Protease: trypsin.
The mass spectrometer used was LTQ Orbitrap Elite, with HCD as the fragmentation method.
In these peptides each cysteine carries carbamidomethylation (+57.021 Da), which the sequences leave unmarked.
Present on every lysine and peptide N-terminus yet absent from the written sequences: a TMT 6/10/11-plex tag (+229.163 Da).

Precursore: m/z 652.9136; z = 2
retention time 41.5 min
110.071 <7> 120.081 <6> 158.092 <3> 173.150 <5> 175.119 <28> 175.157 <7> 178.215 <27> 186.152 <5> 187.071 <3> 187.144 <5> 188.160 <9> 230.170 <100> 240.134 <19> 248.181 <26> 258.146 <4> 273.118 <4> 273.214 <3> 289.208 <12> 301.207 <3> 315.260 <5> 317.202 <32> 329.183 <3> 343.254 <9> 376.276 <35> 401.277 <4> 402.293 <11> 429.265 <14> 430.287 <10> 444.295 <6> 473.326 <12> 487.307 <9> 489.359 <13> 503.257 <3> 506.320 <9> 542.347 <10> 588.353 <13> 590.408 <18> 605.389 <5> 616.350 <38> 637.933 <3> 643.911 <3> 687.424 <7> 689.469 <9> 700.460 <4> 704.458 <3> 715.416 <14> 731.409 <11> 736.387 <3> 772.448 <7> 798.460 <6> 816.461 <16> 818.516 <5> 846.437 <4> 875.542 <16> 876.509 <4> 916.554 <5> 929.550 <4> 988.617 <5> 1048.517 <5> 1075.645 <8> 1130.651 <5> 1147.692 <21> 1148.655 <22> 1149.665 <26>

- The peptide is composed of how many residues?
  It contains 8 residues.

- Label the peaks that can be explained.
  y1 = 376.276; y2 = 489.359; y3 = 590.408; y4 = 689.469; y5 = 818.516; y6 = 875.542; y7 = 988.617; b1 = 317.202; b2 = 430.287; b3 = 487.307; b4 = 616.350; b5 = 715.416; b6 = 816.461; b7 = 929.550; y6-H2O++ = 429.265; b6-H2O = 798.460; a1 = 289.208; a2 = 402.293; a4 = 588.353; a5 = 687.424; precursor-H2O++ = 643.911; cleaved tag = 230.170

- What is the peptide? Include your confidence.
  SIGEVTLK (high)

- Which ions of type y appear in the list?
  y1, y2, y3, y4, y5, y6 and y7.

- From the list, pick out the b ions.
  b1, b2, b3, b4, b5, b6 and b7.